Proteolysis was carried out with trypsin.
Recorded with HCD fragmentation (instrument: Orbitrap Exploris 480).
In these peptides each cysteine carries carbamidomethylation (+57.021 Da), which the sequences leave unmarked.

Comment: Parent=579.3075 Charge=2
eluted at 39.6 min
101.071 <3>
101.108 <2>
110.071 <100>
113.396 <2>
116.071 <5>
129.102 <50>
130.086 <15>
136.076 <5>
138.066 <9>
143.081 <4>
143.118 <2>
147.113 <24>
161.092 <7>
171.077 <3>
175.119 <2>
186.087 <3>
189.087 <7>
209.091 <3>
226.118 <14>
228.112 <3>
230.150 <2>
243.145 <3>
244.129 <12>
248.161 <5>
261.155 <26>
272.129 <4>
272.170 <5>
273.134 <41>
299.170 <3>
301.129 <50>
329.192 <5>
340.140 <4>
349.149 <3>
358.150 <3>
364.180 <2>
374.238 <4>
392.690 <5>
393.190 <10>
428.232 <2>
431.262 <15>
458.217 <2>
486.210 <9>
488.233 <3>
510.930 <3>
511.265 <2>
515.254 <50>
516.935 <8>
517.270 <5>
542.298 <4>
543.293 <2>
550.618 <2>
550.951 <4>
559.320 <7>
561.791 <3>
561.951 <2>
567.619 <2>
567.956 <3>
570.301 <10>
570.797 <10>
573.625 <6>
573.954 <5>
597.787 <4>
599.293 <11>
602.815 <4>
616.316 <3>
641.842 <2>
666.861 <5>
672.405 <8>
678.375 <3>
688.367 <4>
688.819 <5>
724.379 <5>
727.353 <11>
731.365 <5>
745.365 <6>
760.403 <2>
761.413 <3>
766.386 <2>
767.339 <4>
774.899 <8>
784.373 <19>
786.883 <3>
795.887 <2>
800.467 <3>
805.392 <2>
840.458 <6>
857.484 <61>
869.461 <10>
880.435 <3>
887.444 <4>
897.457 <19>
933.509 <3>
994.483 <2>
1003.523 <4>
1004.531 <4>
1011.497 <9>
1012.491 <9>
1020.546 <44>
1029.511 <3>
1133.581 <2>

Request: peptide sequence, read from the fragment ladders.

With a charge of 2+, the precursor at m/z 579.3075 amounts to 1156.600 Da as a neutral molecule.

We read the y series from the C-terminus, starting from water plus a proton (19.018):
y1 147.113: +128.095 = K
y2 261.155: +114.042 = N
y3 374.238: +113.083 = L/I
y4 431.262: +57.024 = G
y5 559.320: +128.058 = Q
y6 672.405: +113.085 = L/I
y7 800.467: +128.062 = Q
y8 857.484: +57.017 = G
y9 1020.546: +163.062 = Y
Spacing between the final y ion and MH+: 137.06 = H

b ladder (N-terminus first), start = proton (1.007):
b2 301.129: +300.122 = a mass that would fit H + Y, or N + W
b3 358.150: +57.021 = G
b4 486.210: +128.060 = Q
b5 599.293: +113.083 = L/I
b6 727.353: +128.060 = Q
b7 784.373: +57.020 = G
b8 897.457: +113.084 = L/I
b9 1011.497: +114.040 = N
Gap from the last b ion to MH+ - H2O: 128.10 = K

Matched to HYGQLQGLNK, 1156.599 Da calc. The mass differences alone cannot distinguish L from I.

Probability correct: 0.99
Peaks accounted for:
y1 147.113
y2 261.155
y3 374.238
y4 431.262
y5 559.320
y6 672.405
y7 800.467
y8 857.484
y9 1020.546
b2 301.129
b3 358.150
b4 486.210
b5 599.293
b6 727.353
b6^2 364.180
b7 784.373
b7^2 392.690
b8 897.457
b9 1011.497
y1-18 129.102
y1-17 130.086
y2-18 243.145
y2-17 244.129
y5-17 542.298
y8-17 840.458
y9-17 1003.523
b3-18 340.140
b7-17 767.339
b8-17 880.435
a2 273.134
a4 458.217
a8 869.461
precursor-18^2 570.301
precursor-17^2 570.797
GQ internal 186.087
GQL internal 299.170
YGQ internal 349.149
Imm-Q 101.071
Imm-K 101.108
Imm-H 110.071
Imm-Y 136.076
y9-17+i 1004.531